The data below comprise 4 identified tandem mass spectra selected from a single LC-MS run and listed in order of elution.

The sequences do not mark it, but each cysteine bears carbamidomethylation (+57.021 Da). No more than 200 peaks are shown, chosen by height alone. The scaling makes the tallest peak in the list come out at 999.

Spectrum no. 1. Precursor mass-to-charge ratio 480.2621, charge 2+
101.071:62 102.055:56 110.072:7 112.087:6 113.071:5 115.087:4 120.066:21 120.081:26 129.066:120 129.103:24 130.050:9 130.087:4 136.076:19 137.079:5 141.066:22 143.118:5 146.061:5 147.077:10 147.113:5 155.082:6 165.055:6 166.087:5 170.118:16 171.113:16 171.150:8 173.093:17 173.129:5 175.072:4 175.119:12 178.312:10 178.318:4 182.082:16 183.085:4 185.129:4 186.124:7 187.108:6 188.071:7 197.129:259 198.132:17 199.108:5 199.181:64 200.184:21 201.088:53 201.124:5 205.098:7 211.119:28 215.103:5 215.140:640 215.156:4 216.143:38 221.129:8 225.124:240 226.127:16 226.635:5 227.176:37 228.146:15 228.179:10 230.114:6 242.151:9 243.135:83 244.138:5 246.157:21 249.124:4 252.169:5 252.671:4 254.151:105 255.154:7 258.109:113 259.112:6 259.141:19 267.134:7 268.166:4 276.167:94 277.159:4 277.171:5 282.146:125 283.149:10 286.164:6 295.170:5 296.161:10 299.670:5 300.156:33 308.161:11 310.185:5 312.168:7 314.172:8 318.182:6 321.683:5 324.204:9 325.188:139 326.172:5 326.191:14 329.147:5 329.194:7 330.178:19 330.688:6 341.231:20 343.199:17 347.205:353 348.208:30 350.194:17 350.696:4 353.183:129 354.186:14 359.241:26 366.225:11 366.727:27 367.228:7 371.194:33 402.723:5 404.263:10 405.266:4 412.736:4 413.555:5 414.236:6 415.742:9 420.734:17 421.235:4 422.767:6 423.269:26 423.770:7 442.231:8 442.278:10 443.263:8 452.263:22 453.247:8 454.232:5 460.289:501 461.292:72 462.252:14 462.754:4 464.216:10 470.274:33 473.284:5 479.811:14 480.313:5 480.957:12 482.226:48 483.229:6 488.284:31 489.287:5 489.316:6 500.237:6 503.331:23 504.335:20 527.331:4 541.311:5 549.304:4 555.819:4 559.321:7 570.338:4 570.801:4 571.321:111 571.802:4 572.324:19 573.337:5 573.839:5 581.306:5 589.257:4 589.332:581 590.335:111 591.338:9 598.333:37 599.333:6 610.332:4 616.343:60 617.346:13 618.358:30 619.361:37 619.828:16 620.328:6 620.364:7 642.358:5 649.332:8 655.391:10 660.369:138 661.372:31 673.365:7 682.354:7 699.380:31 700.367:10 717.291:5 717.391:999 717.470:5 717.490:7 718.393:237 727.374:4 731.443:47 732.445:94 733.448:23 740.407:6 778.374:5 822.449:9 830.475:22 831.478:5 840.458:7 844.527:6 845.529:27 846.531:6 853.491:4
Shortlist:
1. ELGAEIART (almost certain, 99%)
Order not shown by the fragments: none
Identified fragments:
101.071 internal GA-CO
102.055 a1
112.087 imm. R-NH3
120.066 y1
129.066 internal GA
143.118 internal LG-CO
171.113 internal LG
173.093 internal AE-CO
185.129 internal IA
201.088 internal AE
215.140 a2
216.143 a2 M+1
225.124 b2-H2O
226.127 b2-H2O M+1
228.146 internal AR
242.151 internal LGA
243.135 b2
244.138 b2 M+1
258.109 internal GAE
259.112 internal GAE M+1
259.141 y2-NH3
276.167 y2
277.171 y2 M+1
282.146 b3-H2O
283.149 b3-H2O M+1
286.164 y5-H2O 2+
295.170 y5 2+
296.161 internal AEI-H2O
300.156 b3
314.172 internal AEI
321.683 y6-H2O 2+
329.194 y3-H2O
330.178 y3-NH3
330.688 y6 2+
341.231 internal IAR
343.199 a4
347.205 y3
348.208 y3 M+1
350.194 y7-H2O 2+
350.696 y7-H2O 2+ M+1
353.183 b4-H2O
354.186 b4-H2O M+1
371.194 b4
415.742 y8 2+
420.734 b8 2+
421.235 b8 2+ M+1
442.278 y4-H2O
443.263 y4-NH3
460.289 y4
461.292 y4 M+1
470.274 internal EIAR
482.226 b5-H2O
483.229 b5-H2O M+1
500.237 b5
571.321 y5-H2O
572.324 y5-H2O M+1
589.332 y5
590.335 y5 M+1
591.338 y5 M+2
642.358 y6-H2O
660.369 y6
661.372 y6 M+1
699.380 y7-H2O
700.367 y7-NH3
717.391 y7
718.393 y7 M+1
822.449 b8-H2O
830.475 y8
831.478 y8 M+1
840.458 b8

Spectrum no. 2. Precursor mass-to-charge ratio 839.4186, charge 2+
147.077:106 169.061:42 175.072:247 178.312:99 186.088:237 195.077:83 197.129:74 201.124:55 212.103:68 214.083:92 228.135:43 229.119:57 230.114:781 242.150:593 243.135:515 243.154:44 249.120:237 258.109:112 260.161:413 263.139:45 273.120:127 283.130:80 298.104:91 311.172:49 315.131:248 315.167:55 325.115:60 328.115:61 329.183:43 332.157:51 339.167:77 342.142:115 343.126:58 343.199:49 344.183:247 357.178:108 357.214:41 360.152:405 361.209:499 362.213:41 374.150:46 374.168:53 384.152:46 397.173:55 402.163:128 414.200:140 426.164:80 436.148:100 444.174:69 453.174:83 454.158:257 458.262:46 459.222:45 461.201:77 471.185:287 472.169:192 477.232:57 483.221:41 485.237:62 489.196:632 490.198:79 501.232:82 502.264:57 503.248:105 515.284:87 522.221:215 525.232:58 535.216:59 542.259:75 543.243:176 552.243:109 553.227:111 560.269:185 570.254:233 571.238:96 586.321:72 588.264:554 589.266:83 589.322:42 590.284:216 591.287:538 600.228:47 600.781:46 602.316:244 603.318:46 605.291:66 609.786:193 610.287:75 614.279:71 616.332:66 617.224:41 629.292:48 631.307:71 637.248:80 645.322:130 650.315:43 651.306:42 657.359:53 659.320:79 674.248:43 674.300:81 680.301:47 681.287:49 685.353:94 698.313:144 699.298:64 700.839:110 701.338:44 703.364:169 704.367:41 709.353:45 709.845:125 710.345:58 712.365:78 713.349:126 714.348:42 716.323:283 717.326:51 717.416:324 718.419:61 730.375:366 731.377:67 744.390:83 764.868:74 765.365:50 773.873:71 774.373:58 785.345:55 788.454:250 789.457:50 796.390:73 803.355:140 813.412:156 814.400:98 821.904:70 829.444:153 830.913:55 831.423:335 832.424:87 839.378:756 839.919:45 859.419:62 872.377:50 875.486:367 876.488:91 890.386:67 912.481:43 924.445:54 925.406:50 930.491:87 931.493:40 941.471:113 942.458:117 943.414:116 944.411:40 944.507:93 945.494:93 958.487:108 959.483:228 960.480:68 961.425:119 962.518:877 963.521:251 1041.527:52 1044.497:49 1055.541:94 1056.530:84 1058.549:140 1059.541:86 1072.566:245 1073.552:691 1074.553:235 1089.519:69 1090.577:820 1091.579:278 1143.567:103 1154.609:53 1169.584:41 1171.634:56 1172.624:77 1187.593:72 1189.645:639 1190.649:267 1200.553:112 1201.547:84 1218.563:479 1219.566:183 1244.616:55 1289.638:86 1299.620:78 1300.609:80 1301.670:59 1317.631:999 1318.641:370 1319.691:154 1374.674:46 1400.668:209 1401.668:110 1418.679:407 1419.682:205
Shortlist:
1. SSGQEVQSSAKEVTQL (almost certain, 99%)
Order not shown by the fragments: G3-Q4
Identified fragments:
147.077 a2
175.072 b2
186.088 internal GQ
201.124 internal VT
212.103 internal TQ-H2O
214.083 b3-H2O
228.135 internal VQ
229.119 internal EV
230.114 internal TQ
242.150 y2-H2O
243.135 y2-NH3
243.154 y2-H2O M+1
258.109 internal QE
260.161 y2
273.120 internal SGQ
311.172 internal AKE-H2O
315.131 internal GQE
315.167 internal VQS
329.183 internal AKE
332.157 a4
339.167 internal QEV-H2O
342.142 b4-H2O
343.126 b4-NH3
343.199 y3-H2O
344.183 y3-NH3
357.178 internal QEV
357.214 internal KEV
360.152 b4
361.209 y3
362.213 y3 M+1
374.168 internal QSSA
402.163 internal SGQE
414.200 internal GQEV
458.262 internal KEVT
461.201 a5
471.185 b5-H2O
472.169 b5-NH3
485.237 internal QEVQ
489.196 b5
490.198 b5 M+1
560.269 a6
570.254 b6-H2O
571.238 b6-NH3
586.321 y11-H2O 2+
588.264 b6
589.266 b6 M+1
589.322 y5
600.781 b12-H2O 2+
609.786 b12 2+
610.287 b12 2+ M+1
650.315 b13-H2O 2+
659.320 b13 2+
698.313 b7-H2O
699.298 b7-NH3
700.839 b14-H2O 2+
701.338 b14-H2O 2+ M+1
709.845 b14 2+
710.345 b14 2+ M+1
716.323 b7
717.326 b7 M+1
717.416 y6
718.419 y6 M+1
764.868 b15-H2O 2+
765.365 b15-H2O 2+ M+1
773.873 b15 2+
774.373 b15 2+ M+1
785.345 b8-H2O
788.454 y7
789.457 y7 M+1
803.355 b8
830.913 p-NH3 2+
872.377 b9-H2O
875.486 y8
876.488 y8 M+1
890.386 b9
943.414 b10-H2O
944.411 b10-H2O M+1
944.507 y9-H2O
945.494 y9-NH3
961.425 b10
962.518 y9
963.521 y9 M+1
1072.566 y10-H2O
1073.552 y10-NH3
1074.553 y10-NH3 M+1
1089.519 b11
1090.577 y10
1091.579 y10 M+1
1171.634 y11-H2O
1172.624 y11-NH3
1189.645 y11
1190.649 y11 M+1
1200.553 b12-H2O
1201.547 b12-H2O M+1
1218.563 b12
1219.566 b12 M+1
1289.638 a13
1299.620 b13-H2O
1300.609 b13-NH3
1301.670 y12-NH3
1317.631 b13
1318.641 b13 M+1
1400.668 b14-H2O
1401.668 b14-H2O M+1
1418.679 b14
1419.682 b14 M+1

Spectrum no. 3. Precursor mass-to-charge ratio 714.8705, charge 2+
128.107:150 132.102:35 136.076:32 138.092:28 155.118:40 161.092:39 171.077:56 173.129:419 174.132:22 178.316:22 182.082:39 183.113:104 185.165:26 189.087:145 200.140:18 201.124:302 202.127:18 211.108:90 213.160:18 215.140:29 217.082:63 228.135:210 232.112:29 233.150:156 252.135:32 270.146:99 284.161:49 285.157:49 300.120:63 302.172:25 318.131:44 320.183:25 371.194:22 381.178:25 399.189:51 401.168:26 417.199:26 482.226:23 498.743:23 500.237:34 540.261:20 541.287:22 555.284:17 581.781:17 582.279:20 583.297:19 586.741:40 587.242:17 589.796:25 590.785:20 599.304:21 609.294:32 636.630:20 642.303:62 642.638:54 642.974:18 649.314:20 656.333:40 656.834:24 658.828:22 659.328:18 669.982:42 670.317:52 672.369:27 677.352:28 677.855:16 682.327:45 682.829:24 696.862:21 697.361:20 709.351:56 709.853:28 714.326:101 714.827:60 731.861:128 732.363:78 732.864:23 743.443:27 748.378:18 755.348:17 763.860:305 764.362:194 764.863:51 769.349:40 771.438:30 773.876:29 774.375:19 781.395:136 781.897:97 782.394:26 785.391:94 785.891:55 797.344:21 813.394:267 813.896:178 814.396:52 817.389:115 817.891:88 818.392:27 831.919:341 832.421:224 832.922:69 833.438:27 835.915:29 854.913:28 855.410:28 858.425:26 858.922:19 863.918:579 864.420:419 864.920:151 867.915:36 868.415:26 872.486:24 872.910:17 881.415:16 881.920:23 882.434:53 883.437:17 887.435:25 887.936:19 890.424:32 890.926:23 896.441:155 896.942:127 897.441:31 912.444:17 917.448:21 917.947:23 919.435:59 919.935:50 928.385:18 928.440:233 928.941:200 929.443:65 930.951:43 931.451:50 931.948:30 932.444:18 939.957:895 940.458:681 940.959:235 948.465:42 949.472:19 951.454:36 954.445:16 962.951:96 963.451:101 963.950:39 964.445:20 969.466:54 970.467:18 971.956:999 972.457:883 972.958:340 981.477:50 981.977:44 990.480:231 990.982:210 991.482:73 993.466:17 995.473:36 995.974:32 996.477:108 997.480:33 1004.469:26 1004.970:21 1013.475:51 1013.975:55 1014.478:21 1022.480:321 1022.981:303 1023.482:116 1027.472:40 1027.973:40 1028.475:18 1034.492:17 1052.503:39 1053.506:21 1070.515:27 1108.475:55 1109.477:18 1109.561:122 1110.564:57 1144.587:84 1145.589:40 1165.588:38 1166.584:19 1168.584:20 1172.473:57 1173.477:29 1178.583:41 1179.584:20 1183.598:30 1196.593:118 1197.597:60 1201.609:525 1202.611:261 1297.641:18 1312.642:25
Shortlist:
1. VQGPVDREDLSTL (almost certain, 99%)
Order not shown by the fragments: V1-Q2, P4-V5, R7-D9
Identified fragments:
132.102 y1
200.140 a2
211.108 b2-NH3
215.140 y2-H2O
228.135 b2
233.150 y2
285.157 b3
302.172 y3-H2O
320.183 y3
498.743 b9 2+
555.284 b10 2+
589.796 b11-H2O 2+
656.333 y12-H2O 2+
656.834 y12-H2O 2+ M+1
833.438 y7
948.465 y8
949.472 y8 M+1
996.477 b9
997.480 b9 M+1
1109.561 b10
1110.564 b10 M+1
1144.587 y10
1145.589 y10 M+1
1178.583 b11-H2O
1179.584 b11-H2O M+1
1183.598 y11-H2O
1196.593 b11
1197.597 b11 M+1
1201.609 y11
1202.611 y11 M+1
1297.641 b12
1312.642 y12-NH3

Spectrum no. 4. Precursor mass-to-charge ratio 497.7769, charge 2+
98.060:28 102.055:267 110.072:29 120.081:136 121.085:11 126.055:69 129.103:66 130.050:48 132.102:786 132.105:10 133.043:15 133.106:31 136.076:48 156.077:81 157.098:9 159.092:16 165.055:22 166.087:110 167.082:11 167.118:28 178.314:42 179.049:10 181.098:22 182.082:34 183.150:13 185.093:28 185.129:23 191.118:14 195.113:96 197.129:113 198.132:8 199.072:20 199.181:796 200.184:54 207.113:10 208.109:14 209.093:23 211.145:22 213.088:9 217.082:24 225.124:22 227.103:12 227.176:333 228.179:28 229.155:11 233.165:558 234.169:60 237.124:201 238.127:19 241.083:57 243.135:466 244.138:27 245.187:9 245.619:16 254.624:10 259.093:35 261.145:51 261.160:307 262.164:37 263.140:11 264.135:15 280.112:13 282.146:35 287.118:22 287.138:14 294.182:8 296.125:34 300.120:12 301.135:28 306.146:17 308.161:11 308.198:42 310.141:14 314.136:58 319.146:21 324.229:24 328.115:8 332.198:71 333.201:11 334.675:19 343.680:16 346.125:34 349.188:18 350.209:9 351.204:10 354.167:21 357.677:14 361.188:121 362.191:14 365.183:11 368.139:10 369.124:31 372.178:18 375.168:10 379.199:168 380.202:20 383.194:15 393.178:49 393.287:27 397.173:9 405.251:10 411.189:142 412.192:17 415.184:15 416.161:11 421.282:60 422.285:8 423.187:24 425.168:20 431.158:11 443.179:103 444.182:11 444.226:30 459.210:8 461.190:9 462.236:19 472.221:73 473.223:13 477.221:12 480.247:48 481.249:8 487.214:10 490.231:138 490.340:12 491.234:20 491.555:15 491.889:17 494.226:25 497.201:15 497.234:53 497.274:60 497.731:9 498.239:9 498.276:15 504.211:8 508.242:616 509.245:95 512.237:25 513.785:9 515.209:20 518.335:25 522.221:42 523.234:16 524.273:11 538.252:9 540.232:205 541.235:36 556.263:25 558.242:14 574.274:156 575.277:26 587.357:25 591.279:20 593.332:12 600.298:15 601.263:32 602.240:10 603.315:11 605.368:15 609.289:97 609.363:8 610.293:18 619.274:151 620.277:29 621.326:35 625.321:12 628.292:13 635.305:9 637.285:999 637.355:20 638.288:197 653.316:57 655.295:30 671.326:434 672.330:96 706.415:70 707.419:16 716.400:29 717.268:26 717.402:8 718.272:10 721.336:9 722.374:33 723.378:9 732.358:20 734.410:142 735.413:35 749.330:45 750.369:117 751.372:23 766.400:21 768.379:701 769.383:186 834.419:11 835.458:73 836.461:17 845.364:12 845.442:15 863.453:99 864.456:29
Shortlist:
1. LLPPPSEEL (almost certain, 99%)
Order not shown by the fragments: none
Identified fragments:
102.055 imm. E
132.102 y1
133.106 y1 M+1
199.181 a2
200.184 a2 M+1
227.176 b2
228.179 b2 M+1
243.135 y2-H2O
244.138 y2-H2O M+1
261.145 y2
264.135 internal PPS-H2O
282.146 internal PPS
296.125 internal PSE-H2O
308.198 internal LPP
314.136 internal PSE
324.229 b3
328.115 internal SEE-H2O
346.125 internal SEE
372.178 y3-H2O
379.199 internal PPPS
380.202 internal PPPS M+1
393.287 a4
405.251 internal LPPP
411.189 internal PPSE
412.192 internal PPSE M+1
421.282 b4
422.285 b4 M+1
443.179 internal PSEE
444.182 internal PSEE M+1
459.210 y4-H2O
477.221 y4
490.340 a5
508.242 internal PPPSE
509.245 internal PPPSE M+1
518.335 b5
540.232 internal PPSEE
541.235 internal PPSEE M+1
556.263 y5-H2O
574.274 y5
575.277 y5 M+1
587.357 b6-H2O
605.368 b6
637.285 internal PPPSEE
638.288 internal PPPSEE M+1
653.316 y6-H2O
671.326 y6
672.330 y6 M+1
706.415 a7
707.419 a7 M+1
716.400 b7-H2O
717.402 b7-H2O M+1
734.410 b7
735.413 b7 M+1
750.369 y7-H2O
751.372 y7-H2O M+1
768.379 y7
769.383 y7 M+1
835.458 a8
836.461 a8 M+1
845.442 b8-H2O
863.453 b8
864.456 b8 M+1

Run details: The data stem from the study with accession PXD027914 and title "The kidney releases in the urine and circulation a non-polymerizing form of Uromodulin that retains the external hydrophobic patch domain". Species of origin: Homo sapiens. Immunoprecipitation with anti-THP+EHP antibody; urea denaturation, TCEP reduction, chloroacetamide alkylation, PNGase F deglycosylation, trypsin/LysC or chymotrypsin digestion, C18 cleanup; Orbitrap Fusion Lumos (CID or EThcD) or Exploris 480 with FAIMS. Conditions of this sample: method: Orbitrap Fusion Lumos, chymotrypsin digest, EThcD. Protease used: chymotrypsin. The method of fragmentation was HCD.